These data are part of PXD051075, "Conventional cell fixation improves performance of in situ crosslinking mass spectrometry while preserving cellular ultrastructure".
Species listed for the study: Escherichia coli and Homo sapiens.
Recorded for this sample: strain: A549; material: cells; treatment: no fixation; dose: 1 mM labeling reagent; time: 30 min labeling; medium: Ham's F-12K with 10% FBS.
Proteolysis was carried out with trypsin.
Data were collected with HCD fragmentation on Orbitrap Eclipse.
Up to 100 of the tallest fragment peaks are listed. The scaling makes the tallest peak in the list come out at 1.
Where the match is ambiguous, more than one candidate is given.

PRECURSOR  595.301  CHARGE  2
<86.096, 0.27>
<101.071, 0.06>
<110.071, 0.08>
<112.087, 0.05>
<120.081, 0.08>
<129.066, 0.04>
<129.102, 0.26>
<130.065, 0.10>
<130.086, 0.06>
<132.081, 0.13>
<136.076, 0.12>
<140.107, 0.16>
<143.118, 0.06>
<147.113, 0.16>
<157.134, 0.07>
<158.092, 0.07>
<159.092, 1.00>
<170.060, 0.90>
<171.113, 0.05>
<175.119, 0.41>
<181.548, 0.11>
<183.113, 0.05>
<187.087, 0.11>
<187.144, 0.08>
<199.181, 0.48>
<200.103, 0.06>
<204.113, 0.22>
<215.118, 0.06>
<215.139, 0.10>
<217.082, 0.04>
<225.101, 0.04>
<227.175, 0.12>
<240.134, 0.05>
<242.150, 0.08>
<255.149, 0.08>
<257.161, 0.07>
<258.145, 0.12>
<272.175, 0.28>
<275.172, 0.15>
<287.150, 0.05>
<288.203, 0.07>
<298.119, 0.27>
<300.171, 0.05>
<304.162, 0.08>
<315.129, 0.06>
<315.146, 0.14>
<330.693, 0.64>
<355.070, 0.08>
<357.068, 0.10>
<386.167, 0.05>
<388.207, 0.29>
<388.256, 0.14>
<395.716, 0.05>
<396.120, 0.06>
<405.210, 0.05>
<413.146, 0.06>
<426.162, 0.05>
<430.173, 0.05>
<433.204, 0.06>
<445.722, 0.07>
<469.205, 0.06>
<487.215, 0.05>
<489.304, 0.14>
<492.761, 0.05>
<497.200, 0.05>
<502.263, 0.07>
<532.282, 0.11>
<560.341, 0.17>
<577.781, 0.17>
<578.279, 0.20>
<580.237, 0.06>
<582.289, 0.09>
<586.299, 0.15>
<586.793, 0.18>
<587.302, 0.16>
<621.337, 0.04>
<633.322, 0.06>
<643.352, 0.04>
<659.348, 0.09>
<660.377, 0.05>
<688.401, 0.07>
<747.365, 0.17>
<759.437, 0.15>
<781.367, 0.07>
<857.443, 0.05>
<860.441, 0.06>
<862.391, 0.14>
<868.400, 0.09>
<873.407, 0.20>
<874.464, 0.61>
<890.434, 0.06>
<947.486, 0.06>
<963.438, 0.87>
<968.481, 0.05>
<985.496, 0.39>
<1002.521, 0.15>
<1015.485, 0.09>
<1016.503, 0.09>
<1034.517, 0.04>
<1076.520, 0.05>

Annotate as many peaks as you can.
  86.096 L/I immonium
  112.087 R-NH3 immonium
  158.092 y1-NH3+
  159.092 W immonium
  175.119 y1+
  272.175 a2+
  300.171 b2+
  304.162 y2+
  330.693 y5++
  388.207 y6++
  405.210 y3+
  445.722 y7++
  502.263 y8++
  586.299 precursor-H2O++
  586.793 precursor-NH3++
  643.352 y5-NH3+
  660.377 y5+
  873.407 y7-NH3+
  890.434 y7+
  1015.485 b8+

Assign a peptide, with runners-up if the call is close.
WIDDVRTER
Confidence in the match: fairly high, 95%
Another precursor seems to contribute: WQDAQATLQK, 2+, precursor 594.80. Ions: y1+ 147.113, y2+ 275.172, b2+ 315.146, y3+ 388.256, b3+ 430.173, y4+ 489.304, y5+ 560.341, y6+ 688.401, y7+ 759.437, y8+ 874.464, y9+ 1002.521